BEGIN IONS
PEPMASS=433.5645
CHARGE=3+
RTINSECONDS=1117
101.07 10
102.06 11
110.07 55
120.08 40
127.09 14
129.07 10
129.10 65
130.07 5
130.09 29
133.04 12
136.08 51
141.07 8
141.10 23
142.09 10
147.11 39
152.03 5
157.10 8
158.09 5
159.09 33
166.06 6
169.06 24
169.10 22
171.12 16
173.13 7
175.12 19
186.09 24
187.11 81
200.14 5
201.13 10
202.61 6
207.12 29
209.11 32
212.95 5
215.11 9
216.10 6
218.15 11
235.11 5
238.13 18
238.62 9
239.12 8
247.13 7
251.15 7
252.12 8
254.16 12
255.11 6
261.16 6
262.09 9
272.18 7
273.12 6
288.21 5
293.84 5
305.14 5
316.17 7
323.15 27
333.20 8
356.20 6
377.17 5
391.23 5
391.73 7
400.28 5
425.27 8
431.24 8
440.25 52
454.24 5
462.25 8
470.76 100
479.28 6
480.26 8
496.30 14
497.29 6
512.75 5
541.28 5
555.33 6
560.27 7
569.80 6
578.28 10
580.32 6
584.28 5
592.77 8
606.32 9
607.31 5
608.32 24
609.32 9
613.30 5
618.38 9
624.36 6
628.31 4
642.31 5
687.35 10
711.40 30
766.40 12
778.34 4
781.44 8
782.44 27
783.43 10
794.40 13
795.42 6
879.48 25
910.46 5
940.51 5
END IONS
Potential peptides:
1) GQSFPASQAHLR	99%
Elemental formula: C56H87N19O17; Bonds covered: 10 of 11; Source protein: Alpha-2-macroglobulin (A2M, Q7SIH1); Taxon: Bos taurus; Observed mass: 1297.672 Da; Termini: one end was not made by the enzyme
Matched peaks: {"y1": 175.12, "y2": 288.21, "y3": 425.27, "y4": 496.30, "y5": 624.36, "y6": 711.40, "y6(2+)": 356.20, "y7": 782.44, "y7(2+)": 391.73, "y8": 879.48, "y8(2+)": 440.25, "b2": 186.09, "b3": 273.12, "y4-17": 479.28, "y8-18(2+)": 431.24, "b2-17": 169.06, "b3-18": 255.11, "a2": 158.09, "immonium Q": 101.07, "immonium H": 110.07, "immonium F": 120.08}

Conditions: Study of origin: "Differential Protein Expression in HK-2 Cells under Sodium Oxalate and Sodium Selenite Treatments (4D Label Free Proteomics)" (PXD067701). The sample was obtained from Homo sapiens. The sample: strain: HK-2; material: cells; treatment: sodium oxalate. The proteins had been digested by trypsin. Spectra from Q Exactive, fragmentation method HCD.